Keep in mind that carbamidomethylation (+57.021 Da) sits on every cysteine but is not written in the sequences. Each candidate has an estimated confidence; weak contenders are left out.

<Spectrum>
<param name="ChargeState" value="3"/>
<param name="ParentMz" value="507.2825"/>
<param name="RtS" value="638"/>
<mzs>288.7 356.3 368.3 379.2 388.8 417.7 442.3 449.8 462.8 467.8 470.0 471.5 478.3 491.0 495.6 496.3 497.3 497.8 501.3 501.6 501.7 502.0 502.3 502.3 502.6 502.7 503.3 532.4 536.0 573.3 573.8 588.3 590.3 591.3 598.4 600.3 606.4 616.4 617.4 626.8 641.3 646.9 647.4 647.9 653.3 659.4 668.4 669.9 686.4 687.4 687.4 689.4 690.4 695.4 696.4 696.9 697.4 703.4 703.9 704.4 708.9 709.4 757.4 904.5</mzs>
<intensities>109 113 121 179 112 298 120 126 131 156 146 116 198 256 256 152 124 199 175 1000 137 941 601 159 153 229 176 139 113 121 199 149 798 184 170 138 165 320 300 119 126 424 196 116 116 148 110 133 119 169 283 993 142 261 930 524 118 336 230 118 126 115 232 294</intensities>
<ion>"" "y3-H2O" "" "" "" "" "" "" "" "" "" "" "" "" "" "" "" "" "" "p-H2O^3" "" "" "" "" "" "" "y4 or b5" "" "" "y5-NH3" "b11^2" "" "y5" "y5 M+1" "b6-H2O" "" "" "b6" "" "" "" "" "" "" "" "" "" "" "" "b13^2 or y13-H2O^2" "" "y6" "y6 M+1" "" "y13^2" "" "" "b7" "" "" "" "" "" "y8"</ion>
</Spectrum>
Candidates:
1) KGTESISKVSEQVK: 0.99
PTMs: none | Chemical formula: C64H114N18O24 | Calculated monoisotopic mass: 1518.8253 Da | Error: +0.2 ppm | Share of listed intensity explained: 38% | Precursor neutral mass: 1518.826 Da | Peptide ends: one end was not made by the enzyme

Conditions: The sample comes from Homo sapiens. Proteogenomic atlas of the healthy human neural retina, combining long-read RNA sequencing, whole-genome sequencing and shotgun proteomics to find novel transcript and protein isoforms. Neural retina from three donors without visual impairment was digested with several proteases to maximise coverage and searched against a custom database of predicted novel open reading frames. Experimental condition: material: neural retina; clinical group: healthy (no visual impairment). Digestion was done with chymotrypsin. Instrument = timsTOF Pro 2. Fragment tolerance: 0.5 m/z.